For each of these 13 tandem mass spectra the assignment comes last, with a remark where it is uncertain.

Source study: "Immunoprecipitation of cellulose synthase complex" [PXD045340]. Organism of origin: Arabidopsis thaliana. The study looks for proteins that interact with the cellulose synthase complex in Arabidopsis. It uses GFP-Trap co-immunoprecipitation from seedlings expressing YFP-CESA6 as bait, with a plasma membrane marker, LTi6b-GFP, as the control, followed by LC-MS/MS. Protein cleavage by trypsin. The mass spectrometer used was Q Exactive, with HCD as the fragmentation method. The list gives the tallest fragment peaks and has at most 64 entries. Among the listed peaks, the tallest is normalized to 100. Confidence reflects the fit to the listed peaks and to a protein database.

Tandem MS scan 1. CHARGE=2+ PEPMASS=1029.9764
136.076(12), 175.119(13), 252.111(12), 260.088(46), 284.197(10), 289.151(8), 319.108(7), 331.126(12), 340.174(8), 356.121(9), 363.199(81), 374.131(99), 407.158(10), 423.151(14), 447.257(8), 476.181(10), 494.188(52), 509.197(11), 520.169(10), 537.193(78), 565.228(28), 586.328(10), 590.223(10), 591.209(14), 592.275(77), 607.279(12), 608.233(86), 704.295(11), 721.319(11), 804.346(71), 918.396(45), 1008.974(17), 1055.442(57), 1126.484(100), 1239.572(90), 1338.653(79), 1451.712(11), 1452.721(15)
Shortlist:
  (carb)-ASGDYAIVIAHNPDNDTSR (prob. 70%)
Peak labels: 175.119 y(1), 363.199 y(3), 592.275 y(5), 804.346 y(7), 918.396 y(8), 1055.442 y(9), 1126.484 y(10), 1239.572 y(11), 1338.653 y(12), 1451.712 y(13), 374.131 b(4), 537.193 b(5), 608.233 b(6), 721.319 b(7), 356.121 b(4)-H2O, 590.223 b(6)-H2O, 509.197 a(5), 252.111 int(HN), 260.088 int(SGD), 284.197 int(AIV), 331.126 int(NDT), 407.158 int(GDYA), 423.151 int(SGDY), 136.076 imm Y, 1452.721 y(13) isotope

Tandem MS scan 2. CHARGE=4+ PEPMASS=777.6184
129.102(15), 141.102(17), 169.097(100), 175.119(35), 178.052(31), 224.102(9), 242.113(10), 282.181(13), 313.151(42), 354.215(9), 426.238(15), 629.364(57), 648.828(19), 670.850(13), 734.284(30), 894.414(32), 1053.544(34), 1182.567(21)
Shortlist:
  GSPAIPGDKDEDGLADEGTVEFNYPQKEK selected as M+1 (prob. 60%)
Peak labels: 629.364 y(5), 1053.544 y(8), 1182.567 y(9), 894.414 y(24)+++, 242.113 b(3), 313.151 b(4), 426.238 b(5), 129.102 y(1)-H2O, 224.102 b(3)-H2O, 141.102 int(PA-CO), 169.097 int(PA), 282.181 int(PAI), 354.215 int(PQK)

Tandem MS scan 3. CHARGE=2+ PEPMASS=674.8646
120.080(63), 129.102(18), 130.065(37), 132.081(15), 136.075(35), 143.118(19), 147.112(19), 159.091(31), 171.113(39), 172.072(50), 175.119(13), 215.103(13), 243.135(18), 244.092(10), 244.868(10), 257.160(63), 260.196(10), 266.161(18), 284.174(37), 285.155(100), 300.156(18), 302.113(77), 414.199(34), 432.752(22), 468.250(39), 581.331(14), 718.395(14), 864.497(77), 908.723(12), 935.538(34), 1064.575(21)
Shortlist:
  (carb)-AGLEAPLEQIHK (prob. 75%)
Peak labels: 147.112 y(1), 284.174 y(2), 864.497 y(7), 432.752 y(7)++, 935.538 y(8), 1064.575 y(9), 172.072 b(2), 285.155 b(3), 414.199 b(4), 129.102 y(1)-H2O, 266.161 y(2)-H2O, 257.160 a(3), 143.118 int(GL-CO), 171.113 int(GL), 243.135 int(LE), 300.156 int(GLE), 581.331 int(PLEQI)

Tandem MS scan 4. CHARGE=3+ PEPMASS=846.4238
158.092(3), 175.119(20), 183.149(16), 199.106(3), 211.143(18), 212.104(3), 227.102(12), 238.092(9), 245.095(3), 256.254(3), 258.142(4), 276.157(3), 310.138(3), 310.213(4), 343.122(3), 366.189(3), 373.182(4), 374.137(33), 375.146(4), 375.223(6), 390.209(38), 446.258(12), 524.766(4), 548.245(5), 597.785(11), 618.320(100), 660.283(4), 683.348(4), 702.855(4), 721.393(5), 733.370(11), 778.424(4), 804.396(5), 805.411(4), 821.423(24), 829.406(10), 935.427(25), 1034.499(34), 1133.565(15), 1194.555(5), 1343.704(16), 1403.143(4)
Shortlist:
  (carb)-GHKIENVPEM(ox)PLVVSDSAEAVEK (prob. 80%)
Peak labels: 276.157 y(2), 375.223 y(3), 446.258 y(4), 733.370 y(7), 935.427 y(9), 1034.499 y(10), 1133.565 y(11), 1343.704 y(13), 238.092 b(2), 366.189 b(3), 821.423 b(7), 1194.555 b(10), 597.785 b(10)++, 702.855 b(12)++, 258.142 y(2)-H2O, 804.396 b(7)-NH3, 310.213 int(PLV), 374.137 int(PEM(ox))

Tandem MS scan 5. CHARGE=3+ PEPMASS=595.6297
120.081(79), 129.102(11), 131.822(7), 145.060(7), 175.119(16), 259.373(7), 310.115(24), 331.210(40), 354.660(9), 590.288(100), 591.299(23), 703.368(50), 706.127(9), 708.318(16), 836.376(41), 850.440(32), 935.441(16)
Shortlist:
  DH(cam)PGMIQVFLGSDGVR (prob. 45%)
  (cam)-DHPGMIQVFLGSDGVR (prob. 25%)
Same sequence; the site is what is uncertain.
Peak labels, taking the likeliest candidate: 175.119 y(1), 331.210 y(3), 590.288 y(6), 703.368 y(7), 850.440 y(8), 310.115 b(2), 708.318 b(6), 354.660 b(6)++, 836.376 b(7), 935.441 b(8), 145.060 int(GS), 120.081 imm F

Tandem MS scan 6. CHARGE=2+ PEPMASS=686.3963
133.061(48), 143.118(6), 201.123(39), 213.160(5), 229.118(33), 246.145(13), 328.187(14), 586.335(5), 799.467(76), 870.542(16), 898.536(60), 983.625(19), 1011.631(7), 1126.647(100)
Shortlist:
  RLSLTDIVIDIN (prob. 90%)
Residues whose order the peaks leave open: R1-I7, I9-D10
Peak labels: 133.061 y(1), 246.145 y(2), 799.467 b(7), 898.536 b(8), 1126.647 b(10), 229.118 y(2)-NH3, 870.542 a(8), 201.123 int(LS), 213.160 int(IV), 328.187 int(DIV)

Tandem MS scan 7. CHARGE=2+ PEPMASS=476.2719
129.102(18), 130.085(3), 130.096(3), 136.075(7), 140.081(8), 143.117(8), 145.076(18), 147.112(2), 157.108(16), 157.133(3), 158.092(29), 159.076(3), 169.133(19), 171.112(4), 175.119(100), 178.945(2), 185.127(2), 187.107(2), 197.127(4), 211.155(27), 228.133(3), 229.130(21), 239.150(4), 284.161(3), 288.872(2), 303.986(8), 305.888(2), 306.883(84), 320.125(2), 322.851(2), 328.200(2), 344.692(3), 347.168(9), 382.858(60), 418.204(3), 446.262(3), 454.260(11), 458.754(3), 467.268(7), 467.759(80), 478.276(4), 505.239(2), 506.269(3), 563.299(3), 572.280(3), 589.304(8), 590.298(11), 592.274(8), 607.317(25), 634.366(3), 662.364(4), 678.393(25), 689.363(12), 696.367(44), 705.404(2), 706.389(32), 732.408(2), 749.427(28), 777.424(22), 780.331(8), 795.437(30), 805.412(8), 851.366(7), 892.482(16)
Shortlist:
  RVSYTVAR (prob. 99%)
Residues whose order the peaks leave open: S3-Y4
Peak labels: 175.119 y(1), 696.367 y(6), 795.437 y(7), 506.269 b(4), 607.317 b(5), 706.389 b(6), 777.424 b(7), 157.108 y(1)-H2O, 158.092 y(1)-NH3, 229.130 y(2)-NH3, 328.200 y(3)-NH3, 239.150 b(2)-NH3, 589.304 b(5)-H2O, 590.298 b(5)-NH3, 689.363 b(6)-NH3, 344.692 b(6)-H2O++, 478.276 a(4), 678.393 a(6), 749.427 a(7), 467.268 precursor-H2O++, 467.759 precursor-NH3++, 143.117 int(VA-CO), 171.112 int(VA), 187.107 int(VS), 136.075 imm Y

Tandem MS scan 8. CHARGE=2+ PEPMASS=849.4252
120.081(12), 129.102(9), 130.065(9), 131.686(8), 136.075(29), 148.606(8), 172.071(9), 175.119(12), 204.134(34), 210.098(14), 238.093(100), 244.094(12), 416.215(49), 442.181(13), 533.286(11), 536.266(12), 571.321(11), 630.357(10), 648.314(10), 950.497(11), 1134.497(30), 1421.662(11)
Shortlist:
  (carb)-GHFGPINALAFNPDGK (prob. 35%)
Peak labels: 204.134 y(2), 416.215 y(4), 238.093 b(2), 442.181 b(4), 950.497 b(9), 129.102 y(1)-H2O, 210.098 a(2), 120.081 imm F

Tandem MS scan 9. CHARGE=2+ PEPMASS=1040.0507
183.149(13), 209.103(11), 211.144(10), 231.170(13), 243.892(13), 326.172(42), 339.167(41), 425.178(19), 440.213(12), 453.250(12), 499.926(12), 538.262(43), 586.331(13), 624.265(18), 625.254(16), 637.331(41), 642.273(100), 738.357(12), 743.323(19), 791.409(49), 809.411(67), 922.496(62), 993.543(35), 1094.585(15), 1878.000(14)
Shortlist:
  AHTDIVTAIATPIDNSDIIV (prob. 90%)
Residues whose order the peaks leave open: A1-H2, T3-D4, T7-A8, P12-I18, I19-V20
Peak labels: 231.170 y(2), 209.103 b(2), 425.178 b(4), 538.262 b(5), 637.331 b(6), 809.411 b(8), 922.496 b(9), 993.543 b(10), 1094.585 b(11), 791.409 b(8)-H2O, 183.149 int(PI-CO), 211.144 int(PI), 326.172 int(PID), 440.213 int(PIDN), 642.273 int(PIDNSD)

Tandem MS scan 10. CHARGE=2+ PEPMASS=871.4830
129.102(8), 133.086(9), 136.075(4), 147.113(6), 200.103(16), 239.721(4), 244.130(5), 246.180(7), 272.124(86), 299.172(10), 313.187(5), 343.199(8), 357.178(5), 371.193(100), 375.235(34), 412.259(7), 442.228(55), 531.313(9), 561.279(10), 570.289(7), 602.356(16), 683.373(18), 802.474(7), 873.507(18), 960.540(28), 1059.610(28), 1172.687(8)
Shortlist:
  (carb)-DIVAQIVSASIAGDIVK (prob. 90%)
Residues whose order the peaks leave open: D1-I2, S10-I11, G13-I15
Peak labels: 147.113 y(1), 246.180 y(2), 531.313 y(5), 602.356 y(6), 802.474 y(8), 873.507 y(9), 960.540 y(10), 1059.610 y(11), 1172.687 y(12), 272.124 b(2), 371.193 b(3), 442.228 b(4), 570.289 b(5), 683.373 b(6), 129.102 y(1)-H2O, 244.130 a(2), 343.199 a(3), 200.103 int(AQ), 299.172 int(VAQ), 313.187 int(AQI), 357.178 int(IAGD), 412.259 int(IVAQ)

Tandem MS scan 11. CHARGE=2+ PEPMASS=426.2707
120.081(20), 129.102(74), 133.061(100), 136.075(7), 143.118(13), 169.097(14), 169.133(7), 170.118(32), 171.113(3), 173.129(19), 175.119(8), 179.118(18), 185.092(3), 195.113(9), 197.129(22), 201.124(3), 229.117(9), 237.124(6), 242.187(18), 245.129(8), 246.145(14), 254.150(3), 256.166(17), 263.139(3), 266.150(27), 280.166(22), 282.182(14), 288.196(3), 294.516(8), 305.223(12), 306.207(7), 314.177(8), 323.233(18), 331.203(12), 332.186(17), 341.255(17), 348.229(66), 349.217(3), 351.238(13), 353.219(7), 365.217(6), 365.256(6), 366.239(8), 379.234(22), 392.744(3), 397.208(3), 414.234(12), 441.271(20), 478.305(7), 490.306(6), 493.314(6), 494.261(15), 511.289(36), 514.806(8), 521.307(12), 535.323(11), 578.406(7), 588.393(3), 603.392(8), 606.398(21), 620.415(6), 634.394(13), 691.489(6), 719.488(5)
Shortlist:
  LKVPPALN (prob. 95%)
Residues whose order the peaks leave open: L1-K2, P5-A6
Peak labels: 133.061 y(1), 246.145 y(2), 414.234 y(4), 511.289 y(5), 242.187 b(2), 341.255 b(3), 606.398 b(6), 719.488 b(7), 229.117 y(2)-NH3, 397.208 y(4)-NH3, 494.261 y(5)-NH3, 588.393 b(6)-H2O, 351.238 b(7)-H2O++, 578.406 a(6), 691.489 a(7), 266.150 int(PPA), 282.182 int(PAL), 365.217 int(VPPA), 379.234 int(PPAL)

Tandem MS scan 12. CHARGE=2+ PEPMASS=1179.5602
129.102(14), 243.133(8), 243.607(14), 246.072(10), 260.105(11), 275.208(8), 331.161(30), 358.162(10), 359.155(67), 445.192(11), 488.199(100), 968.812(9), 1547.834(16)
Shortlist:
  (carb)-SDLEMQYETLQEELM(ox)ALKK (prob. 30%)
  (carb)-SDLEM(ox)QYETLQEELMALKK (prob. 10%)
Same sequence; the site is what is uncertain.
Peak labels, taking the likeliest candidate: 275.208 y(2), 246.072 b(2), 359.155 b(3), 488.199 b(4), 129.102 y(1)-H2O, 1547.834 y(13)-CH4SO, 331.161 a(3), 243.133 int(LE), 260.105 int(MQ), 358.162 int(DLE)

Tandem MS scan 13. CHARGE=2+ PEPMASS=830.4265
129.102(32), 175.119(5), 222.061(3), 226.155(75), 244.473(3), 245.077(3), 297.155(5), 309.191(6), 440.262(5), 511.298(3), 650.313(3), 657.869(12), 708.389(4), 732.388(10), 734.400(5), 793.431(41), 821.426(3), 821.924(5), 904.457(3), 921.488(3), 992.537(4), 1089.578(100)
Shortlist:
  EDTPKPAQPGQAPRPA (prob. 99%)
Residues whose order the peaks leave open: E1-D2, P4-K5, P6-A7, P9-Q11, P13-A16
Peak labels: 440.262 y(4), 511.298 y(5), 793.431 y(8), 921.488 y(9), 1089.578 y(11), 657.869 y(13)++, 708.389 y(14)++, 245.077 b(2), 904.457 y(9)-NH3, 650.313 b(6)-H2O, 821.426 precursor-H2O++, 226.155 int(PK), 297.155 int(PAQ), 821.924 precursor-H2O++ isotope